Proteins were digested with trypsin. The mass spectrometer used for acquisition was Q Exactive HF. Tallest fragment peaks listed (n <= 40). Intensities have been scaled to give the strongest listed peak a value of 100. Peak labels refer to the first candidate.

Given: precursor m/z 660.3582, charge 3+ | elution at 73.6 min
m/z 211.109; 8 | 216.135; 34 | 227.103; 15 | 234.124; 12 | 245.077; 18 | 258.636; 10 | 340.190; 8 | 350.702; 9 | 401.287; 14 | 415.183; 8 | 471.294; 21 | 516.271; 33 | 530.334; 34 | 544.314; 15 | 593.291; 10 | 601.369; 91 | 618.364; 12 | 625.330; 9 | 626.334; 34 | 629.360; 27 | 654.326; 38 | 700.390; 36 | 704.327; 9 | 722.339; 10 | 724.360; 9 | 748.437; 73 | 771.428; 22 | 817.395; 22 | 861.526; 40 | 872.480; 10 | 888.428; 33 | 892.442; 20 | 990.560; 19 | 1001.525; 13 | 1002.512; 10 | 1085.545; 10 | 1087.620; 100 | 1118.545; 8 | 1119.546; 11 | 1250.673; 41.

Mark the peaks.
401.287 = y(3), 530.334 = y(4), 601.369 = y(5), 748.437 = y(6), 861.526 = y(7), 990.560 = y(8), 1087.620 = y(9), 544.314 = y(9)++, 1250.673 = y(10), 415.183 = b(4), 892.442 = b(8), 1118.545 = b(10), 216.135 = int. SK, 227.103 = int. PE, 245.077 = int. ED, 340.190 = int. PEL, 1119.546 = b(10) isotope

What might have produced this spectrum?
  GLEDVSKYPELFAELLR: 0.99

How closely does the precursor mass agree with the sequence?
The calculated m/z comes out at 660.3543, for an error of +5.9 ppm.

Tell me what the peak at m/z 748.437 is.
m/z 748.437, ion y(6), the last 6 residues (FAELLR), charge 1+.

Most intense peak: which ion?
The ion y(9) gives the peak at m/z 1087.620; it corresponds to the last 9 residues (PELFAELLR), charge 1+.

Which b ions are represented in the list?
b4, b8 and b10.